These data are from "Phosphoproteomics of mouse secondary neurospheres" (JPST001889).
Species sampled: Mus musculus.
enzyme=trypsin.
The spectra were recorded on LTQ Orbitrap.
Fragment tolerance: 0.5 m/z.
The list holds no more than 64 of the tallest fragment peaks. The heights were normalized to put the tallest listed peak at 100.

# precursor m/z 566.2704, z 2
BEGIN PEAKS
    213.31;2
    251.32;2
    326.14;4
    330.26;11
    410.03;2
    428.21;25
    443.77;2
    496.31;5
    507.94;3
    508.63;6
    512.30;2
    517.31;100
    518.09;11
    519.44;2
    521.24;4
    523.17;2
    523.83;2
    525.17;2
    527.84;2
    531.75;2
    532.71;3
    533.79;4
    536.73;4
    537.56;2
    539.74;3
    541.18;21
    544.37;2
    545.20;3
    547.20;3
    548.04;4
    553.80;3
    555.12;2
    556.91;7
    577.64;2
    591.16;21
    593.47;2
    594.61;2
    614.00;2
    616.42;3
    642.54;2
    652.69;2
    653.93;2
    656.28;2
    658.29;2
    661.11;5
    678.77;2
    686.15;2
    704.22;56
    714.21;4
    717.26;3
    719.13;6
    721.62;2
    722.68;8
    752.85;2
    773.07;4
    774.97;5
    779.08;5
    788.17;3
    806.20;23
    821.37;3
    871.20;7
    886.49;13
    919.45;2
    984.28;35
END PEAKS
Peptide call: VLLSQYS(+79.97)LE
Confidence: secure, 99%
Runners-up: nothing close
Modifications: phosphorylation on S7 | Elemental formula: C48H79N10O19P | Calculated monoisotopic mass: 1130.5261 Da | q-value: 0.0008 | Organism: Mus musculus
Marked peaks:
  517.31 prec-H3PO4++
  704.22 b6
  984.28 b8
  428.21 y3
  806.20 y6
  541.18 b5
  591.16 y4
  886.49 b8-H3PO4
  330.26 y3-H3PO4
  871.20 b7
  719.13 y5
  326.14 b3
  788.17 y6-H2O
  821.37 y7-H3PO4
  410.03 y3-H2O
  523.17 b5-H2O